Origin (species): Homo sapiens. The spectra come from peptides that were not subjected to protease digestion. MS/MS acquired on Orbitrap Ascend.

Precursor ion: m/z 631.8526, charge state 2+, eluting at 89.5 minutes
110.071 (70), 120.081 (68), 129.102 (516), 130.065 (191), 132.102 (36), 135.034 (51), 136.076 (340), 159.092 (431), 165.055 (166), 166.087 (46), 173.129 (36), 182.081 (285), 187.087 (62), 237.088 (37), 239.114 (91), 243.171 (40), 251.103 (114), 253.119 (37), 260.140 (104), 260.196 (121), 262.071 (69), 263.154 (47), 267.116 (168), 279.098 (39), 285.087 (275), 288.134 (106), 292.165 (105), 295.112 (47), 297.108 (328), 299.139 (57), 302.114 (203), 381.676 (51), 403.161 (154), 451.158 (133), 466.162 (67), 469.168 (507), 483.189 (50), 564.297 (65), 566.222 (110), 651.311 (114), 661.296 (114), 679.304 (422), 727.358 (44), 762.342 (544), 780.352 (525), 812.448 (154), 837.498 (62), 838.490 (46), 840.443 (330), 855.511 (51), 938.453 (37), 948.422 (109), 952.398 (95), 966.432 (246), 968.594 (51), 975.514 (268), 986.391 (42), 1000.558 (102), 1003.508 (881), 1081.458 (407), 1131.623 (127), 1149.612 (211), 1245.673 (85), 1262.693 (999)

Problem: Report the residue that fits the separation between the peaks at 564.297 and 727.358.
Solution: The step is 163.061; tyrosine (Y) has residue mass 163.063 and matches it.

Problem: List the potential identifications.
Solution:
#1 MYIRYLYKL | 99%

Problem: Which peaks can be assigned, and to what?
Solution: {"parent": 1262.693, "b7": 1003.508, "immonium Y": 136.076, "b6": 840.443, "a7": 975.514, "a2": 267.116, "a6": 812.448, "y2": 260.196, "b4": 564.297, "y6": 855.511, "y7": 968.594, "b2": 295.112, "y6-NH3": 838.490, "b5": 727.358, "y2-NH3": 243.171, "y1": 132.102}
Probably co-isolated: HTDDPLTWDY/2 at m/z 631.77, with y1 182.081, b2 239.114, y2 297.108, b4 469.168, y3 483.189, b5 566.222, b6 679.304, b7 780.352, b8 966.432, b9 1081.458